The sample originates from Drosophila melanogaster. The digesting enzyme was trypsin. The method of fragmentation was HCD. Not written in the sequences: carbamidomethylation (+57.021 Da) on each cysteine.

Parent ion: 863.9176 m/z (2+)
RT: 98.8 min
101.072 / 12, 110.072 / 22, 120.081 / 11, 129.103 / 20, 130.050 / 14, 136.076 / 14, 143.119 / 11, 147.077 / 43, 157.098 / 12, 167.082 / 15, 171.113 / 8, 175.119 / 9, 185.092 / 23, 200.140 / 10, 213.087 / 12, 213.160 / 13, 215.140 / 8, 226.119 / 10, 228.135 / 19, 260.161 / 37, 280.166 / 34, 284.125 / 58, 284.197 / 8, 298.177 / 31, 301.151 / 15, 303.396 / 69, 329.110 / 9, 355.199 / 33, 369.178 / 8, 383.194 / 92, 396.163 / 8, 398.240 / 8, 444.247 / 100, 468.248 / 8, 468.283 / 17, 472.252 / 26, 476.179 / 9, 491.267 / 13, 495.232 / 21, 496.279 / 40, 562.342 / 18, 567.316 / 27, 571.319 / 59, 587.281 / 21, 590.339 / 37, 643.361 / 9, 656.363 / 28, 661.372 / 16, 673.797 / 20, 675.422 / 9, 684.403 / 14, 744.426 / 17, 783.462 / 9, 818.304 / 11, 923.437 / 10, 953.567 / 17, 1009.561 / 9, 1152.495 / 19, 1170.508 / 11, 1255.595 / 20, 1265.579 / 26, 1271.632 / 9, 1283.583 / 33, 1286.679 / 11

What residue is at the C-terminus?
Glutamine (Q)

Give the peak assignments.
147.08 is y1, 260.16 is y2, 444.25 is y4, 171.11 is b2, 398.24 is b4, 923.44 is b8, 1170.51 is b10, 1283.58 is b11, 130.05 is y1-17, 1152.50 is b10-18, 1265.58 is b11-18, 143.12 is a2, 1255.60 is a11, 280.17 is internal-SIP-18, 298.18 is internal-SIP, 101.07 is Q immonium, 110.07 is H immonium

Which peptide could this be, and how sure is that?
GLQVVEHCCSIPSLQ
Conf.: 99%

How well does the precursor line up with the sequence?
The theoretical m/z is 863.9162, which gives an error of +1.6 ppm.

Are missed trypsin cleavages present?
Missed sites: 0.

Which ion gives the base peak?
The ion at m/z 444.247 is y4, corresponding to the last 4 residues (PSLQ), charge 1+.